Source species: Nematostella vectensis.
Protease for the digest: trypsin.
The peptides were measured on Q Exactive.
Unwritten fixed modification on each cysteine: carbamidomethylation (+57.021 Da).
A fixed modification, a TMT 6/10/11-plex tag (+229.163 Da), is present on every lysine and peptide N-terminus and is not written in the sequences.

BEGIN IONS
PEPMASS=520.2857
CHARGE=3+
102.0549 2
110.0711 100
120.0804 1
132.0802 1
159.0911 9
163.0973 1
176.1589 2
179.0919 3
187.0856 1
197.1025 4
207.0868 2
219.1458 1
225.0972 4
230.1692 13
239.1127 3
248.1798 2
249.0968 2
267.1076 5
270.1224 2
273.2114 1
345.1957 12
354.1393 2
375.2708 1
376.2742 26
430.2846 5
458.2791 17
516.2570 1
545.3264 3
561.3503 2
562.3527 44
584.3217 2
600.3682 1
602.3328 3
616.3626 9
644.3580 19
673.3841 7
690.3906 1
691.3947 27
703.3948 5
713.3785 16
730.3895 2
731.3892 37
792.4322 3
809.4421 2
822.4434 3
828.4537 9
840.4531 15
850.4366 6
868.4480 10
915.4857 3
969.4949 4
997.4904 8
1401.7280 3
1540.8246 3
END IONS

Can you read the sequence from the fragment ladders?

Precursor: m/z 520.2857; charge: 3+; neutral mass: 1557.835 Da.

y ladder, starting at 19.018 for water plus a proton, read from the C-terminus:
y1 376.2742: +357.2564 = K(+229.16)
y2 562.3527: +186.0785 = W
y3 691.3947: +129.0420 = E
y4 828.4537: +137.0590 = H
y5 915.4857: +87.0320 = S
Subtracting the last y ion from MH+: 643.36 = residues left unassigned

Take a proton (1.007) as the start and read the b series from the N-terminus:
b1 345.1957: +344.1884 = D with the terminal +229.16
b2 458.2791: +113.0834 = L/I
b3 644.3580: +186.0789 = W
b4 731.3892: +87.0312 = S
b5 868.4480: +137.0588 = H
b6 997.4904: +129.0424 = E
Last b -> MH+ - H2O (whole peptide): 543.34 = possibly K(+229.16) + W

Peptide: DLWSHEWK | calculated mass: 1557.835 Da. The ladders do not distinguish L from I.

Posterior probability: 99%
What each peak is: [(102.0549, "imm E"), (110.0711, "imm H"), (159.0911, "imm W"), (197.1025, "internal-SH-CO"), (207.0868, "internal-SH-H2O"), (225.0972, "internal-SH"), (230.1692, "whole tag"), (239.1127, "internal-HE-CO"), (249.0968, "internal-HE-H2O"), (267.1076, "internal-HE"), (345.1957, "b1+"), (354.1393, "internal-SHE"), (376.2742, "y1+"), (430.2846, "a2+"), (458.2791, "b2+"), (545.3264, "y2-NH3+"), (562.3527, "y2+"), (616.3626, "a3+"), (644.3580, "b3+"), (673.3841, "y3-H2O+"), (691.3947, "y3+"), (703.3948, "a4+"), (713.3785, "b4-H2O+"), (731.3892, "b4+"), (828.4537, "y4+"), (840.4531, "a5+"), (850.4366, "b5-H2O+"), (868.4480, "b5+"), (915.4857, "y5+"), (969.4949, "a6+"), (997.4904, "b6+")]